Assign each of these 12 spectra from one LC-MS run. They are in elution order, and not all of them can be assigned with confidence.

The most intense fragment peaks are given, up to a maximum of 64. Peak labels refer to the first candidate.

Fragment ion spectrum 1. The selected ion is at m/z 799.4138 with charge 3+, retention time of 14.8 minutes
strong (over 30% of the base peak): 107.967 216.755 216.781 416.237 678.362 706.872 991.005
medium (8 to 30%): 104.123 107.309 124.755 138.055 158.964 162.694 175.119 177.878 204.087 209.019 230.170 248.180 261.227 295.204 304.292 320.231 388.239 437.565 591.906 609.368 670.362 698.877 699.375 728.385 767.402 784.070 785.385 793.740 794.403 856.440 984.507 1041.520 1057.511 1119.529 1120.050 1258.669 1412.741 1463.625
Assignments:
y1: 175.119
cleaved tag: 230.170
y3^2+: 295.204
a2: 388.239
b2: 416.237
y11^2+: 678.362
y12^2+: 706.872
b6: 728.385
precursor-17^3+: 793.740
b8: 856.440
b9: 984.507
y19^2+: 991.005
b10: 1041.520
y10: 1258.669
y12: 1412.741
Best candidate: [TMT6plex]-GEPGSAGAQGPP[Oxidation]GPSGEEGK[TMT6plex]R (0.35) or anything else (0.65)

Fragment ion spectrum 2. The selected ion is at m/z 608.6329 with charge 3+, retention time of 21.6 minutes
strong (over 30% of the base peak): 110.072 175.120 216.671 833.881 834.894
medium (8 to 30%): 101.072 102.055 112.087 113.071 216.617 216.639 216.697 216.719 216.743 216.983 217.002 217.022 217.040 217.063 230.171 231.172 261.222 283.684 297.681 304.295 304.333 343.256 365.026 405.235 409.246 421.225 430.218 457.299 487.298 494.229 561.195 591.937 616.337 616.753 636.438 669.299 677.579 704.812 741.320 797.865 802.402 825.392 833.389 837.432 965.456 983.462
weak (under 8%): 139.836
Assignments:
Q immonium: 101.072
E immonium: 102.055
H immonium: 110.072
R-17 immonium: 112.087
y1: 175.120
cleaved tag: 230.171
b4^2+: 297.681
b1: 343.256
b7^2+: 430.218
b3: 457.299
y4: 487.298
y5: 616.337
b11^2+: 669.299
b12^2+: 704.812
y14^2+: 741.320
y7: 802.402
b14^2+: 825.392
y8: 965.456
Best candidate: [TMT6plex]-IGGHGGEYGEEALQR plus a sodium ion in place of a proton (+21.982 Da), site not determined (0.90)

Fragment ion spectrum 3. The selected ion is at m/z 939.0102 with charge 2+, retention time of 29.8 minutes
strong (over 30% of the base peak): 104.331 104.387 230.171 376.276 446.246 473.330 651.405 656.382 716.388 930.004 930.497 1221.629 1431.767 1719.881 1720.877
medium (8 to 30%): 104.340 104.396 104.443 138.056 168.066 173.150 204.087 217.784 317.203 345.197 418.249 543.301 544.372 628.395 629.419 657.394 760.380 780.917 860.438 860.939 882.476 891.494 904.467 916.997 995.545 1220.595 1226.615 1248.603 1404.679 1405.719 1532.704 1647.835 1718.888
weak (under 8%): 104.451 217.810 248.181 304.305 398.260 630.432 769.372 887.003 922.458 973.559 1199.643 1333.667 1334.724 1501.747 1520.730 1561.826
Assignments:
cleaved tag: 230.171
b1: 317.203
y1: 376.276
a2: 418.249
b2: 446.246
b3: 543.301
y4: 629.419
b4: 656.382
y11^2+: 716.388
y12^2+: 780.917
b6: 882.476
precursor-18^2+: 930.004
precursor-17^2+: 930.497
y7: 995.545
a9: 1220.595
y9: 1221.629
b9: 1248.603
y10: 1334.724
y11: 1431.767
b12: 1501.747
Best candidate: [TMT6plex]-SEPIPETNEGPVK[TMT6plex] plus a sodium ion in place of a proton (+21.982 Da), site not determined (0.70) or [TMT6plex]-SEPIPETNEGVPK[TMT6plex] with a sodium ion in place of a proton (+21.982 Da) (unlocalised) (0.20)
The order of two neighbouring residues is in doubt.

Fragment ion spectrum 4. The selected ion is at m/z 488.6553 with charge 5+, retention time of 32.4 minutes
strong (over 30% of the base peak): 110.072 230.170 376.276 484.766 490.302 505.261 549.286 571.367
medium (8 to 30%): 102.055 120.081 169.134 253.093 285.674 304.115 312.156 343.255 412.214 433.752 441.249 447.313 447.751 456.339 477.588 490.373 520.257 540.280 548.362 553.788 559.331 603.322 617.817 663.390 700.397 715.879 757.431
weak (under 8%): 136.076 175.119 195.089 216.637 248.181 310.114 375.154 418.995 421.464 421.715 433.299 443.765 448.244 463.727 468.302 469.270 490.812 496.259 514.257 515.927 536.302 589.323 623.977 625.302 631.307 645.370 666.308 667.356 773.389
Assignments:
E immonium: 102.055
H immonium: 110.072
internal GH: 195.089
cleaved tag: 230.170
internal HD: 253.093
internal GHD: 310.114
internal DPV: 312.156
b1: 343.255
y1: 376.276
y9^3+: 412.214
y6^2+: 441.249
y2: 447.313
b6^2+: 447.751
b2: 456.339
y11^3+: 477.588
y7^2+: 484.766
b7-18^2+: 496.259
b7^2+: 505.261
y12^3+: 515.927
b12^3+: 520.257
y8-18^2+: 540.280
y3: 548.362
y8^2+: 549.286
b8^2+: 553.788
b3: 571.367
b9^2+: 603.322
y9^2+: 617.817
b15^3+: 631.307
y10^2+: 667.356
y11^2+: 715.879
b5: 757.431
y12^2+: 773.389
Best candidate: [TMT6plex]-LLDEGHDPVHESPVDTAK[TMT6plex] plus a sodium ion in place of a proton (+21.982 Da), site not determined (0.90)

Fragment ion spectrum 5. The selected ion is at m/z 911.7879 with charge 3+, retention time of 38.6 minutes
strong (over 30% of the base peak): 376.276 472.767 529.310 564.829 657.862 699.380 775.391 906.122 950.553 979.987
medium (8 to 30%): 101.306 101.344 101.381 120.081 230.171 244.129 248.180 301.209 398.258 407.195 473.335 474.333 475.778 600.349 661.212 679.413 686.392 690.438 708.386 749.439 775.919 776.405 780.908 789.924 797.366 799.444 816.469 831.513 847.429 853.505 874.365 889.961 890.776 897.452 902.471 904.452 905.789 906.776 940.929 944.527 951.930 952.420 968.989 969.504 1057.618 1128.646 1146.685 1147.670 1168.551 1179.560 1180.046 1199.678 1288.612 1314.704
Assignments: none made
Best candidate: unknown

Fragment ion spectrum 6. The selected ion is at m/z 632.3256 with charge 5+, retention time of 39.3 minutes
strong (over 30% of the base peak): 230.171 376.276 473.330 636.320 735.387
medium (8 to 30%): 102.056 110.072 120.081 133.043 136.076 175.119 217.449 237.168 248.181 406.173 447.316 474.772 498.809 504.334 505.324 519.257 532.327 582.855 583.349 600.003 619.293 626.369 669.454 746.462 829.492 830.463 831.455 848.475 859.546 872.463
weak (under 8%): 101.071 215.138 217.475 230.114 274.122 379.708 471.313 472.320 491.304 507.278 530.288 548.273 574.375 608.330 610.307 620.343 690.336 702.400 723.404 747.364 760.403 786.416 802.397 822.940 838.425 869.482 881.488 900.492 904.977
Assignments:
Q immonium: 101.071
E immonium: 102.056
C(cam) immonium: 133.043
Y immonium: 136.076
internal LT: 215.138
cleaved tag: 230.171
y2^2+: 237.168
internal C[Carbamidomethyl]L: 274.122
y1: 376.276
y2: 473.330
b2: 507.278
y3: 574.375
a3: 608.330
b3-17: 619.293
b3: 636.320
y4-18: 669.454
b4: 735.387
b5-18: 830.463
b5-17: 831.455
b5: 848.475
Best candidate: [TMT6plex]-YNEVLT[Dehydrated]QC[Carbamidomethyl]C[Carbamidomethyl]TESDK[TMT6plex]AAC[Carbamidomethyl]LTPK[TMT6plex] (0.15) or [TMT6plex]-YNEVLTQC[Carbamidomethyl]C[Carbamidomethyl]TESDK[TMT6plex]AAC[Carbamidomethyl]LT[Dehydrated]PK[TMT6plex] (0.10) or anything else (0.75)
These differ only in where the modification sits.

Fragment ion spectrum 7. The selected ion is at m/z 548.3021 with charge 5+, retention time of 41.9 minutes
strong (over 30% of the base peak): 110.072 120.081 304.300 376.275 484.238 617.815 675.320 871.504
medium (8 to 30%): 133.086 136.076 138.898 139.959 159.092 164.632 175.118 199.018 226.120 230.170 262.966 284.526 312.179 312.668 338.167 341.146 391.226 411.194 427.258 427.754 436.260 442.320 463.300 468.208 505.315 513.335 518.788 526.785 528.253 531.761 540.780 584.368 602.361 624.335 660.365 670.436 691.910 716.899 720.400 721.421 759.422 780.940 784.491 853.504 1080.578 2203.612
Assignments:
H immonium: 110.072
internal PGA: 226.120
cleaved tag: 230.170
b4^2+: 312.668
y1: 376.275
b7^2+: 484.238
y2: 513.335
y7^2+: 518.788
b8^2+: 540.780
y3: 584.368
b10^2+: 617.815
b4: 624.335
y10^2+: 660.365
y11^2+: 716.899
y4: 721.421
y13^2+: 780.940
Best candidate: [TMT6plex]-AADHVEDLPGALST[Dehydrated]LSDLHAHK[TMT6plex] (0.55) or [TMT6plex]-AADHVEDLPGALS[Dehydrated]TLSDLHAHK[TMT6plex] (0.25) or anything else (0.20)
These differ only in where the modification sits.

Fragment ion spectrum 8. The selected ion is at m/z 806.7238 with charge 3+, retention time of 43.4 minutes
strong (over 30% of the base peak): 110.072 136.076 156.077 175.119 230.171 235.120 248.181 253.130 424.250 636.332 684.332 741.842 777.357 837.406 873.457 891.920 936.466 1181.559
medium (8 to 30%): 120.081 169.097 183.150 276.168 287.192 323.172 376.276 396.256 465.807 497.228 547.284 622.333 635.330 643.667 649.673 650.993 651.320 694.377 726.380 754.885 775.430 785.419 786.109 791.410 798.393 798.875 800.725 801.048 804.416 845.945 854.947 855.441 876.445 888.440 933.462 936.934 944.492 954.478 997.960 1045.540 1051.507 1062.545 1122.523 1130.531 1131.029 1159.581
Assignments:
H immonium: 110.072
F immonium: 120.081
internal PA: 169.097
y1: 175.119
cleaved tag: 230.171
internal HP: 235.120
b1: 287.192
a2: 396.256
b2: 424.250
y5: 547.284
b4: 636.332
b11^2+: 684.332
b12^2+: 741.842
b13^2+: 798.393
precursor-18^3+: 800.725
precursor-17^3+: 801.048
y16^2+: 891.920
y18^2+: 997.960
y9: 1051.507
b8: 1062.545
b19^2+: 1122.523
Best candidate: [TMT6plex]-GHPDLQGQPADDIFESIGDR + a sodium ion in place of a proton (+21.982 Da) (site open) (0.40) or anything else (0.60)

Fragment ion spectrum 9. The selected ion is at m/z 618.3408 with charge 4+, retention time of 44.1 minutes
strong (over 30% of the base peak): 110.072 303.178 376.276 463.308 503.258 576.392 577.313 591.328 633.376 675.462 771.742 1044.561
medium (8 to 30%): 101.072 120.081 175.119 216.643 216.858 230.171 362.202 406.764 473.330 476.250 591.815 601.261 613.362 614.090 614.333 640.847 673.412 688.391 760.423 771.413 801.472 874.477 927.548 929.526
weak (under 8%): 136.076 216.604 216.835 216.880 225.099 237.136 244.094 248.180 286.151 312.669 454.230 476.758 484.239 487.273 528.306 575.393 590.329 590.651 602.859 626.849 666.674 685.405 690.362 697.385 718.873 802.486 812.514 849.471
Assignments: none made
Best candidate: none found

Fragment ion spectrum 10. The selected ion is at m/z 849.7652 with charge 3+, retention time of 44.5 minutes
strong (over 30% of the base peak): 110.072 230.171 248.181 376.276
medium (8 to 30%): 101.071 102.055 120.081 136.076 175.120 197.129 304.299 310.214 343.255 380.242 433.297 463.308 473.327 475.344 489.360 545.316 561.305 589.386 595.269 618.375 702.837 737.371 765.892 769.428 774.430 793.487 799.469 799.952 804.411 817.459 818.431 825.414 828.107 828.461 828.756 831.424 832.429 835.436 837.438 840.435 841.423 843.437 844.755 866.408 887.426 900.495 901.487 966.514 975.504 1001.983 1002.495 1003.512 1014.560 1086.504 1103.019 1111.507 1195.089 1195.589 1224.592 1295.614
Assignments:
Q immonium: 101.071
E immonium: 102.055
H immonium: 110.072
cleaved tag: 230.171
b1: 343.255
y1: 376.276
b3: 545.316
b11^2+: 765.892
b5-18: 769.428
y4: 774.430
b14^2+: 887.426
y15^2+: 1001.983
b7: 1014.560
b17^2+: 1086.504
y17^2+: 1103.019
Best candidate: [TMT6plex]-LSDELVQEHVEGGEPWDK[TMT6plex] with a sodium ion in place of a proton (+21.982 Da) (unlocalised) (0.35) or anything else (0.65)

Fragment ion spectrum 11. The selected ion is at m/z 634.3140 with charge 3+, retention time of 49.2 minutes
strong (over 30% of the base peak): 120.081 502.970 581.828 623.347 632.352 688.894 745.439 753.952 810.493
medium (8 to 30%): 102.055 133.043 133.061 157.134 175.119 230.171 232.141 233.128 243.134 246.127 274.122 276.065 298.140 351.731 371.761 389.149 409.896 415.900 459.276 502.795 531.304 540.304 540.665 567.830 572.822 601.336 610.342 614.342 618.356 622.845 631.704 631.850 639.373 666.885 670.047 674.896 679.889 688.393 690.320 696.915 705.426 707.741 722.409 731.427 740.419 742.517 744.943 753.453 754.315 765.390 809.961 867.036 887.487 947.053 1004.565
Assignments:
F immonium: 120.081
y1: 175.119
cleaved tag: 230.171
y2: 232.141
b2: 540.304
b3: 639.373
y6-64: 690.320
b4-18: 722.409
b4: 740.419
y6: 754.315
b5: 887.487
Best candidate: [TMT6plex]-YFVTFPYPYM[Oxidation]N[Deamidated]GR (0.50) or anything else (0.50)

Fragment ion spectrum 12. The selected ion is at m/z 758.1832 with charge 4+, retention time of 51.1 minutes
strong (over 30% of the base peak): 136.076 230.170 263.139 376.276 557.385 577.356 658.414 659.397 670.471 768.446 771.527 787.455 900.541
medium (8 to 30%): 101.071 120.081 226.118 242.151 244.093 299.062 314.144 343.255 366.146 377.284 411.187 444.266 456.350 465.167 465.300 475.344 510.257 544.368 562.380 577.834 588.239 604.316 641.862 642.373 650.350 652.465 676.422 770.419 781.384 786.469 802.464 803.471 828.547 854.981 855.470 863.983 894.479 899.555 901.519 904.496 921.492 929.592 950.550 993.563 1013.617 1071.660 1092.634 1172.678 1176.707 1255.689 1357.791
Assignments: none made
Best candidate: unidentified

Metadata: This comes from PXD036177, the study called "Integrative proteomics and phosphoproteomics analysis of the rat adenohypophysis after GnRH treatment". Sampled organism(s): Rattus norvegicus. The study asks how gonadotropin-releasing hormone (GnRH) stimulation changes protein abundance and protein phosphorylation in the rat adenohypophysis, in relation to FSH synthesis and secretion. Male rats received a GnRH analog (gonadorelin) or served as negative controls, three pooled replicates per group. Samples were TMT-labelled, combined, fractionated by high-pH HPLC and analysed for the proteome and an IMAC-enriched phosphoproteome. Recorded for this sample: material: adenohypophysis; multiplexed conditions: negative control and GnRH (gonadorelin) treated. enzyme=trypsin. Mass spectrometer: Q Exactive HF. Fragmentation method: HCD.